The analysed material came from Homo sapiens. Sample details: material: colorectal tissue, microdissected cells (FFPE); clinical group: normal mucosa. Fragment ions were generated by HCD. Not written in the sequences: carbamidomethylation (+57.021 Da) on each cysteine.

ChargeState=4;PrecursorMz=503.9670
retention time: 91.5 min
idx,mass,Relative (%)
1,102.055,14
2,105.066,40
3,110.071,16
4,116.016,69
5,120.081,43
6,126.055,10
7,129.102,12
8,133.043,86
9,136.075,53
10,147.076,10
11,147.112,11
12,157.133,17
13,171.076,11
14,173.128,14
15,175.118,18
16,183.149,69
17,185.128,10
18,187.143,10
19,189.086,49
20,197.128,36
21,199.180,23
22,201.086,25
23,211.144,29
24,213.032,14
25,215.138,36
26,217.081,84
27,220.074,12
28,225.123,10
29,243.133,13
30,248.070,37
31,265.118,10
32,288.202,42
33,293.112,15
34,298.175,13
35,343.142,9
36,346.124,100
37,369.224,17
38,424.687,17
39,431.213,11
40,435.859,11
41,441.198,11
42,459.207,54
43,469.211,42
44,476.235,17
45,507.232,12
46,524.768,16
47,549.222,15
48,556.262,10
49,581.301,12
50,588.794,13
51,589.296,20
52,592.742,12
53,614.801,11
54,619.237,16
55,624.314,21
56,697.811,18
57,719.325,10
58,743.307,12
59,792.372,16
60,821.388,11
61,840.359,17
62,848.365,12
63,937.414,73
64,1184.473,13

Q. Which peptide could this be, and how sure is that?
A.
1. SEELCPLSCPPHSHYEA, almost certain

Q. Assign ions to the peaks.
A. [(102.055, "E immonium"), (110.071, "H immonium"), (133.043, "C(cam) immonium"), (136.075, "Y immonium"), (189.086, "a2"), (201.086, "y2-H2O"), (217.081, "b2"), (298.175, "int(PLS)"), (346.124, "b3"), (431.213, "a4"), (441.198, "b4-H2O"), (459.207, "b4"), (469.211, "y8^2"), (549.222, "y9^2"), (556.262, "int(PPHSH)"), (592.742, "y10^2"), (619.237, "b5"), (697.811, "y12^2"), (719.325, "int(PPHSHY)"), (743.307, "y6"), (840.359, "y7"), (937.414, "y8"), (1184.473, "y10")]

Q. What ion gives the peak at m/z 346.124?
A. m/z: 346.124 | Ion: b3 | Description: the first 3 residues (SEE), charge 1+

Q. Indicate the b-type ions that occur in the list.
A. b2, b3, b4 and b5.

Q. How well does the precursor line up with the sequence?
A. The error is -0.8 ppm, given a calculated m/z of 503.9674.

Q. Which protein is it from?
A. IgGFc-binding protein (FCGBP, Q9Y6R7), residues 1128 to 1144.